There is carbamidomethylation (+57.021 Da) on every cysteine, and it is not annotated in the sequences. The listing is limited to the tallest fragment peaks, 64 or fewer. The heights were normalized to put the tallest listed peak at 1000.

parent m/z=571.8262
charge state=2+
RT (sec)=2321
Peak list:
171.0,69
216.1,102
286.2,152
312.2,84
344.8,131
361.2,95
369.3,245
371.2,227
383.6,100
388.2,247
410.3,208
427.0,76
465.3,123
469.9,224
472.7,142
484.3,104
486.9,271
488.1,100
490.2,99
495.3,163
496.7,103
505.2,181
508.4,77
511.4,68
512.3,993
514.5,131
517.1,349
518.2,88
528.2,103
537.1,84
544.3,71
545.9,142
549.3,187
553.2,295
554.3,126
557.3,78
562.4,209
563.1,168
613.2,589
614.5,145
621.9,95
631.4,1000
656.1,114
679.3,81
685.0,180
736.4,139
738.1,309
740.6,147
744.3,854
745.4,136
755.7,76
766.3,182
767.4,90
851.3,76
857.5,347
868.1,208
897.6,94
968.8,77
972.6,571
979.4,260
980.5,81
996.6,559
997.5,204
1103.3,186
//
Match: GLDILNEIQK (firm)
PTMs: none
Backbone bonds with an ion: 7 of 9
Taxon: Anaerotignum neopropionicum
Neutral mass: 1141.638 Da
Order not shown by the fragments: G1-L2, I8-Q9
Ion assignments:
* 171.0 = b2
* 286.2 = b3
* 371.2 = a4 or y3-NH3
* 388.2 = y3
* 486.9 = y8++
* 512.3 = b5
* 517.1 = y4
* 518.2 = y4 13C
* 631.4 = y5
* 744.3 = y6
* 745.4 = y6 13C
* 851.3 = b8-NH3
* 857.5 = y7
* 972.6 = y8
* 979.4 = b9-NH3
* 980.5 = b9-NH3 13C
* 996.6 = b9
* 997.5 = b9 13C

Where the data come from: Species listed for the study: Acetobacterium wieringae and Anaerotignum neopropionicum DSM 3847. Protease for the digest: trypsin. Mass spectrometer LTQ Orbitrap, fragmentation CID. Fragments were measured at unit resolution, so match them within 0.5 m/z.